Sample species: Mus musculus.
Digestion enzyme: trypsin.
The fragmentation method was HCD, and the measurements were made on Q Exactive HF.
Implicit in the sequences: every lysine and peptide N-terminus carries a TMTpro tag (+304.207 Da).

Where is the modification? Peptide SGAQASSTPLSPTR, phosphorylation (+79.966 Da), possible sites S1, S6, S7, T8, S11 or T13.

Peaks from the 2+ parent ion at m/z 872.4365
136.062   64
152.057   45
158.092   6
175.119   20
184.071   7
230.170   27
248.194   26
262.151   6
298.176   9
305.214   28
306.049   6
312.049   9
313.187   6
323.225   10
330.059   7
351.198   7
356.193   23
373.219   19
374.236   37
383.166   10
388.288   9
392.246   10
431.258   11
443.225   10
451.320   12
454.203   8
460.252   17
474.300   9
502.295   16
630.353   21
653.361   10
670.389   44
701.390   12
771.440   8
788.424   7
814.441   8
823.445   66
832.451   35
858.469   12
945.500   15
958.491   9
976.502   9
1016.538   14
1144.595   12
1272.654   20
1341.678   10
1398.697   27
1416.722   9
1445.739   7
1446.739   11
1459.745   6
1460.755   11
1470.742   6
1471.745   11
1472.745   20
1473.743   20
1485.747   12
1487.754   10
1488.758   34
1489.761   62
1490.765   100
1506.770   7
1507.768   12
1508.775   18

The ions y9 at 945.500, y10 at 1016.538 and y13 at 1272.654 fit S1 and not S6. S1 fits y9 at 945.500, y10 at 1016.538 and y13 at 1272.654; the alternative, S7, fails to. The evidence from y9 at 945.500, y10 at 1016.538 and y13 at 1272.654 fits S1 and not T8. With the modification at S1, the peptide reads S(+79.97)GAQASSTPLSPTR.

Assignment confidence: 99%
Explained peaks: 158.092 is y1-NH3 | 175.119 is y1 | 298.176 is int(PLS) | 305.214 is tag ion | 356.193 is y3-NH3 | 373.219 is y3 | 431.258 is b2-H3PO4 | 443.225 is y4-NH3 | 460.252 is y4 | 502.295 is b3-H3PO4 | 630.353 is b4-H3PO4 | 653.361 is y6-NH3 | 670.389 is y6 | 701.390 is b5-H3PO4 | 771.440 is y7 | 788.424 is b6-H3PO4 | 823.445 is precursor-H3PO4(2+) | 858.469 is y8 | 945.500 is y9 | 976.502 is b8-H3PO4 | 1016.538 is y10 | 1144.595 is y11 | 1272.654 is y13